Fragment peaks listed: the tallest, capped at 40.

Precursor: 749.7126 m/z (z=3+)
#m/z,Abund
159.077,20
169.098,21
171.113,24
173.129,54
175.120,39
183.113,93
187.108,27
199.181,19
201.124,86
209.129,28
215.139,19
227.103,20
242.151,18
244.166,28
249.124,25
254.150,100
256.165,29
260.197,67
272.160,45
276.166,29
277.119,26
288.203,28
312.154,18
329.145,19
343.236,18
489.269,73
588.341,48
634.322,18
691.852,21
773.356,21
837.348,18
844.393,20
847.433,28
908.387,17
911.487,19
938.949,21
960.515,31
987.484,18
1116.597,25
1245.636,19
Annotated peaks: no ion series assigned
Best candidate: no peptide assigned
Observed mass: 2246.116 Da

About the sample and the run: Organisms in this study: Caenorhabditis elegans and Homo sapiens. Digestion: trypsin. The measurements used Q Exactive HF as the mass spectrometer and HCD for fragmentation.